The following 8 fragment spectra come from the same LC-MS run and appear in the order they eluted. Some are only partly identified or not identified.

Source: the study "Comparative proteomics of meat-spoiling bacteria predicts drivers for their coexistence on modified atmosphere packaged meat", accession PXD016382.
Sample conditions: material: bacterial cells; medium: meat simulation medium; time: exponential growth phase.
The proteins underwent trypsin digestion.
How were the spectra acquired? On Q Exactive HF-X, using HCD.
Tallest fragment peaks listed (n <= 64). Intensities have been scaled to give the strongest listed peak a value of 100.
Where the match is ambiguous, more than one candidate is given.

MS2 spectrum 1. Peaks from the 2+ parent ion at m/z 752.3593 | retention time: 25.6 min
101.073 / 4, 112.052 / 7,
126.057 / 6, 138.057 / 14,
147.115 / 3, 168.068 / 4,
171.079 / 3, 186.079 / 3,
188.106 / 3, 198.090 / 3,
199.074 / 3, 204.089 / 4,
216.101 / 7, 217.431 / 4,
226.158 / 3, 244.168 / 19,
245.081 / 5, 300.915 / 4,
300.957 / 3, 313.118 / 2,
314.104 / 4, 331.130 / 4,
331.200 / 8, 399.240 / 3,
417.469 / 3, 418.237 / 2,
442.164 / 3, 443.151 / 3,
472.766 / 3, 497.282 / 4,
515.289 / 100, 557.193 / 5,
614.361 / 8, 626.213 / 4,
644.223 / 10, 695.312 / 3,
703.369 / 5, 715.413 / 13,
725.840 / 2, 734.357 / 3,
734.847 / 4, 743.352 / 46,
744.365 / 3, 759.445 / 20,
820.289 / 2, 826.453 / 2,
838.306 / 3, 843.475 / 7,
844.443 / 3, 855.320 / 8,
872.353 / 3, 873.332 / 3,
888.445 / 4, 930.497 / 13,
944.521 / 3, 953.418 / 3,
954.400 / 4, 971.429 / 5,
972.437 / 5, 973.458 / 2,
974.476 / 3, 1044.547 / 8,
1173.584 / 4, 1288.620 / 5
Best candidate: QSDENSQTVPSSPK
Conf.: secure
Alternatives: none
Explained peaks:
101.07  a(1)
147.12  y(1)
188.11  a(2)
198.09  b(2)-H2O
199.07  b(2)-NH3
216.10  b(2)
226.16  y(2)-H2O
244.17  y(2)
245.08  DE internal
313.12  b(3)-H2O
314.10  b(3)-NH3
331.13  b(3)
331.20  y(3)
418.24  y(4)
442.16  b(4)-H2O
443.15  b(4)-NH3
497.28  y(5)-H2O
515.29  y(5)
557.19  b(5)-NH3
614.36  y(6)
644.22  b(6)-NH3
715.41  y(7)
743.35  precursor-H2O++
826.45  y(8)-NH3
843.48  y(8)
872.35  b(8)-H2O
873.33  b(8)-NH3
930.50  y(9)
971.43  b(9)-H2O
972.44  b(9)-H2O M+1
1044.55  y(10)
1173.58  y(11)
1288.62  y(12)

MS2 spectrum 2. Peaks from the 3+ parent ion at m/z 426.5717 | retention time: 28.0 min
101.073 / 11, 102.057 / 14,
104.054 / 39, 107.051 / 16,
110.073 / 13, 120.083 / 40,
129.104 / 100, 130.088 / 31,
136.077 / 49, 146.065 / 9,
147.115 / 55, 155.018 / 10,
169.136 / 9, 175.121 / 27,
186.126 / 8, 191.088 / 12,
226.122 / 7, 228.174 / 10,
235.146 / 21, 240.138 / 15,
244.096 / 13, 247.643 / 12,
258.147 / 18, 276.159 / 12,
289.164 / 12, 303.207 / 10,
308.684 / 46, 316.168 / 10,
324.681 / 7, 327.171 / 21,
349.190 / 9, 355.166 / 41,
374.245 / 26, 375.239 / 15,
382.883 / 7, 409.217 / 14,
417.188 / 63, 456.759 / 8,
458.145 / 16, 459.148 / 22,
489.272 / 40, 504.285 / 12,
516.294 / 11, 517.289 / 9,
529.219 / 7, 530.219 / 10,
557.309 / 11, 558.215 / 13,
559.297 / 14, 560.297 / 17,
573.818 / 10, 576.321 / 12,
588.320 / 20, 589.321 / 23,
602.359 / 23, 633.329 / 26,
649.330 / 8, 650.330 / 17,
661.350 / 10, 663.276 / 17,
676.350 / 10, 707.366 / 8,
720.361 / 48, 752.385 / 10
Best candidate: [Carbamidomethyl]-YKQQAIDAGVK
Conf.: uncertain
Alternatives: YK[Carbamidomethyl]QQAIDAGVK - outside chance
Same sequence; the site is what is uncertain.
Explained peaks (top candidate):
101.07  immonium Q
129.10  y(1)-H2O
130.09  y(1)-NH3
136.08  immonium Y
147.12  y(1)
228.17  y(2)-H2O
303.21  y(3)
349.19  b(2)
374.25  y(4)
489.27  y(5)
602.36  y(6)
676.35  b(5)

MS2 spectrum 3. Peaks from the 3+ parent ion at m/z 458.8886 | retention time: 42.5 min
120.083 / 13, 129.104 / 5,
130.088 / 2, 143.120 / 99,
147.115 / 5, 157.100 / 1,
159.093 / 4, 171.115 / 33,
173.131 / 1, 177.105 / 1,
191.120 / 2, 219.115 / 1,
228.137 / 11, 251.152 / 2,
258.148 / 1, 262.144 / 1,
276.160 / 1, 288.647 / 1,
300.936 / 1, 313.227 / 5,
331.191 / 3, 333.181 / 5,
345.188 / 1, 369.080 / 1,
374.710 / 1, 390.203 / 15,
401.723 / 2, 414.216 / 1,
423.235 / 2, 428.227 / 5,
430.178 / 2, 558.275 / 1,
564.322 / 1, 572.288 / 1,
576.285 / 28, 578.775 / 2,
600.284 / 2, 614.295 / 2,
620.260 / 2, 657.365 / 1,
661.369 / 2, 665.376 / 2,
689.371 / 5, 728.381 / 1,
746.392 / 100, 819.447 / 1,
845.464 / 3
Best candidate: FAGFGFKN[Deamidated]NEDK
Conf.: uncertain
Alternatives: FAGFGFKNN[Deamidated]EDK - outside chance
Same sequence; the site is what is uncertain.
Explained peaks (top candidate):
120.08  immonium F
129.10  y(1)-H2O
130.09  y(1)-NH3
147.12  y(1)
191.12  a(2)
219.12  b(2)
262.14  y(2)
578.78  y(10)++
614.30  y(11)++
620.26  y(5)

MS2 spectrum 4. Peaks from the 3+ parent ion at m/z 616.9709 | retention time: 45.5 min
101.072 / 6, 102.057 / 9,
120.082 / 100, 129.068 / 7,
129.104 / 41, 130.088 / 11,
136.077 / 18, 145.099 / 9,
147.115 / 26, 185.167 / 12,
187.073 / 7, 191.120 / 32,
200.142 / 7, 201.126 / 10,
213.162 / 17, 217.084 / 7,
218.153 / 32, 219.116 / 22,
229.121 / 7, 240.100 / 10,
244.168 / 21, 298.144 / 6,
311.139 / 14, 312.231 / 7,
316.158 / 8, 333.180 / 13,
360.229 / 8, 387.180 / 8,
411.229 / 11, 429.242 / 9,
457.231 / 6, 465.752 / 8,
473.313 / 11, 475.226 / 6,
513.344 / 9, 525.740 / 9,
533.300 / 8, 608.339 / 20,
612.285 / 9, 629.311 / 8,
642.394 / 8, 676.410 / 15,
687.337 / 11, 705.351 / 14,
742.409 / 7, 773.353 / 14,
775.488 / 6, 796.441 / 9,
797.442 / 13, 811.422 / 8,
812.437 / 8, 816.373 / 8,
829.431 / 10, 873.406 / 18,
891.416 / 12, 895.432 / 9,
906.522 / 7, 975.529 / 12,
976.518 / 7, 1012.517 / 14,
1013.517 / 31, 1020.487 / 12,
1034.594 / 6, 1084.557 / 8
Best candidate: KAWENLSFGE[Dehydrated]GDTVDAK
Conf.: favoured
Alternatives: KAWENLSFGEGD[Dehydrated]TVDAK - outside chance
Same sequence; the site is what is uncertain.
Explained peaks (top candidate):
102.06  immonium E
120.08  immonium F
129.10  y(1)-H2O
130.09  y(1)-NH3
147.12  y(1)
200.14  b(2)
201.13  y(2)-NH3
218.15  y(2)
316.16  y(3)-NH3
333.18  y(3)
533.30  y(5)
612.29  b(5)-NH3
629.31  b(5)
687.34  y(7)-H2O
705.35  y(7)
811.42  b(7)-H2O
829.43  b(7)
873.41  y(9)

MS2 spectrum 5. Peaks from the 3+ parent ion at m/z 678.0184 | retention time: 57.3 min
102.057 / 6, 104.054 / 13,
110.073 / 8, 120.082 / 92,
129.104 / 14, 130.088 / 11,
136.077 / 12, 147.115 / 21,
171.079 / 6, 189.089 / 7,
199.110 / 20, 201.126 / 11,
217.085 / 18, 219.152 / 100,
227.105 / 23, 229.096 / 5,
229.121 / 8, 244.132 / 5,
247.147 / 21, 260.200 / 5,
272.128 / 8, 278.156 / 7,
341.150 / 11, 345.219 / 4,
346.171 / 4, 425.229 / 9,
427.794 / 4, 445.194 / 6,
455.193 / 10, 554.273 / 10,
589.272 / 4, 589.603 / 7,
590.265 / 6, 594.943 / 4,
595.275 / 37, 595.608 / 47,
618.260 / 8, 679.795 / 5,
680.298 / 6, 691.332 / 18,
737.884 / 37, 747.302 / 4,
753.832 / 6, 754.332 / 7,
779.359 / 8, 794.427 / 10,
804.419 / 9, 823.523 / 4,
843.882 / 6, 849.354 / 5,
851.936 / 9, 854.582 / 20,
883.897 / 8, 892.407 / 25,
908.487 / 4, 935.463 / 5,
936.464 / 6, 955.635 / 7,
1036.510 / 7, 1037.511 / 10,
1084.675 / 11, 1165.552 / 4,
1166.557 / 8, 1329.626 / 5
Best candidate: TDIDLPW[Dioxidation]EALDKVDEIK
Conf.: outside chance
Alternatives: none
Explained peaks:
102.06  immonium E
129.10  y(1)-H2O
130.09  y(1)-NH3
147.12  y(1)
189.09  a(2)
217.09  b(2)
260.20  y(2)
445.19  b(4)
737.88  y(12)++
794.43  y(13)++
851.94  y(14)++
908.49  y(15)++

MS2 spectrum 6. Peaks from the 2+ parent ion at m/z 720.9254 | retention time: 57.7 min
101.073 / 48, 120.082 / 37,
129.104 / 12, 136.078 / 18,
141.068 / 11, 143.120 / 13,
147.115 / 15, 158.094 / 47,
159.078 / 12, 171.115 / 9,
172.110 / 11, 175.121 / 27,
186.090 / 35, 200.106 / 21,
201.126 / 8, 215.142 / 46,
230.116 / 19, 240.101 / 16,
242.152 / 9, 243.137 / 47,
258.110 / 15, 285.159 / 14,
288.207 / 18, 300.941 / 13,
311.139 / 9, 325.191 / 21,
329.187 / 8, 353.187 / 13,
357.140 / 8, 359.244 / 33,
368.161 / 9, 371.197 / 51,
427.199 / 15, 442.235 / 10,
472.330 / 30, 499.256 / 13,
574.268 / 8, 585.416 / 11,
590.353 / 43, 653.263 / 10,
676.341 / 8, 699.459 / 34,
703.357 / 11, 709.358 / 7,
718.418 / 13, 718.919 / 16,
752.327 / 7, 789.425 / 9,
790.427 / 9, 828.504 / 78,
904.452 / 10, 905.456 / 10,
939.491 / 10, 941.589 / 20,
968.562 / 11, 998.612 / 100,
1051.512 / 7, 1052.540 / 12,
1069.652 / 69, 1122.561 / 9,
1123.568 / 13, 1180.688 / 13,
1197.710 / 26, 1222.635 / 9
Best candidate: IEQAGIENILALR via the M+1 peak
Conf.: secure
Alternatives: none
Explained peaks:
101.07  immonium Q
143.12  GI-CO internal
158.09  y(1)-NH3
171.12  GI internal
172.11  QA-CO internal
175.12  y(1)
200.11  QA internal
215.14  a(2)
230.12  EQ-CO internal
240.10  EQ-H2O internal
242.15  AGI internal
243.14  b(2)
258.11  EQ internal
288.21  y(2)
353.19  b(3)-H2O
359.24  y(3)
371.20  b(3)
442.24  b(4)
472.33  y(4)
499.26  b(5)
585.42  y(5)
590.35  y(11)-H2O++
699.46  y(6)
828.50  y(7)
941.59  y(8)
998.61  y(9)
1069.65  y(10)
1180.69  y(11)-NH3
1197.71  y(11)

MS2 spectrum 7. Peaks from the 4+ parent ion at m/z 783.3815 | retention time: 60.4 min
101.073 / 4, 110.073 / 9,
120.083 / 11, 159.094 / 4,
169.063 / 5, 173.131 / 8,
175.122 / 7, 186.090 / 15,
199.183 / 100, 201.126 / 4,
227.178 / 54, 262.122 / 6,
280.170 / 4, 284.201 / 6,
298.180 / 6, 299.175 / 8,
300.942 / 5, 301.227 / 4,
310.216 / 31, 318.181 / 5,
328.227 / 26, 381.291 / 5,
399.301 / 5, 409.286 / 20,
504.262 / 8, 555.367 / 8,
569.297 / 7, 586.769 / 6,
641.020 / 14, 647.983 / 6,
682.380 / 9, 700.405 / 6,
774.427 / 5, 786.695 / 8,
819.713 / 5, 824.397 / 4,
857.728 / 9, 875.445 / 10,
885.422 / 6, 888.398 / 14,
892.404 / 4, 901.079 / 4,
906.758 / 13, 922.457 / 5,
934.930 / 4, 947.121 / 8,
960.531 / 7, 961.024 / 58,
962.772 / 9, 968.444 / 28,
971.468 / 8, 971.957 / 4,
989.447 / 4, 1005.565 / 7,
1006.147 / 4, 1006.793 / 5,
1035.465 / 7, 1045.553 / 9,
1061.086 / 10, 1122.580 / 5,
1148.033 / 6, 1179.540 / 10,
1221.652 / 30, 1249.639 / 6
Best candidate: ILGQFNVADDDIREEIEHFTGYGM[Oxidation]TSR via the M+1 peak
Conf.: probable
Alternatives: none
Explained peaks:
101.07  immonium Q
110.07  immonium H
120.08  immonium F
175.12  y(1)
186.09  GQ internal
199.18  a(2)
227.18  b(2)
262.12  FN internal
284.20  b(3)
299.18  LGQ internal
586.77  y(10)++
647.98  y(16)+++
786.70  y(20)+++
819.71  y(21)+++
824.40  y(8)-CH4SO
857.73  y(22)+++
888.40  y(8)
906.76  y(23)+++
968.44  y(25)+++
971.47  y(16)++
1006.15  y(26)+++
1035.47  y(9)
1179.54  y(20)++

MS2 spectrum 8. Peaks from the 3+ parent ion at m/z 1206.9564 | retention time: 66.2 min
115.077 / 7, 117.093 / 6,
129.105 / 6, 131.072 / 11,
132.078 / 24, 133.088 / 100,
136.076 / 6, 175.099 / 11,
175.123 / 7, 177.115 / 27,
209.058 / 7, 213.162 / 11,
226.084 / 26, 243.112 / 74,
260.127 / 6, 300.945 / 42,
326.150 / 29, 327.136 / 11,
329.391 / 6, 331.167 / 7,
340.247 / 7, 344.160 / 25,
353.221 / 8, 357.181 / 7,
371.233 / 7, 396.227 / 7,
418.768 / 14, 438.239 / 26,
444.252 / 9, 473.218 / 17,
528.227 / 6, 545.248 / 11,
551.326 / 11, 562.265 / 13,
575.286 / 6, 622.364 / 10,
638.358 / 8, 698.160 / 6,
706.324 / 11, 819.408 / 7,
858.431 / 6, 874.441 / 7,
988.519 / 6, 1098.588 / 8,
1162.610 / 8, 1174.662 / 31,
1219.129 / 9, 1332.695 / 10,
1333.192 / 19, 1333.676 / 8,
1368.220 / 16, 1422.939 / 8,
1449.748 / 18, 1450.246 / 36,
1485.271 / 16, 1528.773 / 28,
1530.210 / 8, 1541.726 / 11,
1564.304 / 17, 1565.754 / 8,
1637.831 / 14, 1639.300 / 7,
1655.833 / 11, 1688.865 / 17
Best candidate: NQTFASAYANLLETETGFKLEDPNDILALGYAK via the M+1 peak
Conf.: probable
Alternatives: none
Explained peaks:
129.11  y(1)-H2O
136.08  immonium Y
226.08  b(2)-NH3
243.11  b(2)
326.15  b(3)-H2O
327.14  b(3)-NH3
344.16  b(3)
353.22  KLE-H2O internal
371.23  KLE internal
438.24  y(4)
473.22  b(4)-H2O
545.25  b(5)-NH3
551.33  y(5)
562.27  b(5)
622.36  y(6)
1162.61  y(21)++
1174.66  y(11)
1219.13  y(22)++
1332.70  y(24)++
1333.19  y(24)++ M+1
1368.22  y(25)++
1449.75  y(26)++
1450.25  y(26)++ M+1
1485.27  y(27)++
1528.77  y(28)++
1564.30  y(29)++
1637.83  y(30)++